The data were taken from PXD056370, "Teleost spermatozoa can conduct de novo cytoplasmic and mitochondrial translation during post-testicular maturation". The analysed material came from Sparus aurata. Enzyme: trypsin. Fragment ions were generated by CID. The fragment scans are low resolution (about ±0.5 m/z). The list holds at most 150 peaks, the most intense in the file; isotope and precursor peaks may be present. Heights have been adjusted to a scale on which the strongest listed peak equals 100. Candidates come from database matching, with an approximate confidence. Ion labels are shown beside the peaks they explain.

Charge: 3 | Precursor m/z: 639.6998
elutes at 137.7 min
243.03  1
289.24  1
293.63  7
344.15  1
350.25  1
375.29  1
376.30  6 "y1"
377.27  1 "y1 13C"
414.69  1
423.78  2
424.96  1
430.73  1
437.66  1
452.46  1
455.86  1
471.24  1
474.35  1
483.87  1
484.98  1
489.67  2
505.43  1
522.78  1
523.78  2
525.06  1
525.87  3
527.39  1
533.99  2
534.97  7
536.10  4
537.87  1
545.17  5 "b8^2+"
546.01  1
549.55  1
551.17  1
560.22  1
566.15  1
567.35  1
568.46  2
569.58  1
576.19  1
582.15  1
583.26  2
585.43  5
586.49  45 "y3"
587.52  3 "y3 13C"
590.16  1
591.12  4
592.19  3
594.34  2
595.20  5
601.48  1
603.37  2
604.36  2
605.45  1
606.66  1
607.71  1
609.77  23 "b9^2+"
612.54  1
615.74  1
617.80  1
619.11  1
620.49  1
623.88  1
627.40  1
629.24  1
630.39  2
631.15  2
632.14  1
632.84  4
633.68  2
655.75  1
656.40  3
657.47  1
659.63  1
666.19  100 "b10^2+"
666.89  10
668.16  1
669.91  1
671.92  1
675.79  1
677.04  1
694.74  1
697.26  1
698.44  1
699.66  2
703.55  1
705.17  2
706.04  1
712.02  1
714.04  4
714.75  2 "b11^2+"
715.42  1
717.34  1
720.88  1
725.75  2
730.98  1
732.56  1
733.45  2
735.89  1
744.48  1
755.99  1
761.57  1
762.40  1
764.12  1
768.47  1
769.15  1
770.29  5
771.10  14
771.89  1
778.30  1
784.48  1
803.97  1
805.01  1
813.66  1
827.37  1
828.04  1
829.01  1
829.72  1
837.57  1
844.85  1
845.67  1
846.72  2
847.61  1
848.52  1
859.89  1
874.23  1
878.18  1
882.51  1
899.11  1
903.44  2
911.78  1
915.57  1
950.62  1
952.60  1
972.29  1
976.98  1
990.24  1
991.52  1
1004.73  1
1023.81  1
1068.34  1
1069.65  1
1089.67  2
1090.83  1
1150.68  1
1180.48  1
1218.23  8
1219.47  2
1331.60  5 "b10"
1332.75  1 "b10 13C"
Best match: (tmt)-MGGELWSVEIPLK(tmt)
Confidence: 99%
Elemental formula: C83[13C]8H147N17[15N]2O23S
Calculated monoisotopic mass: 1916.0847 Da
Intensity explained: 50%
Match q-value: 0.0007
Protein match: Piwi-like RNA-mediated gene silencing 1 (PIWIL1, A0A671U9G1)
Residues: 606-618
Species: Sparus aurata
Neutral mass: 1916.078 Da
Order not fixed by the main ion series: M1-V8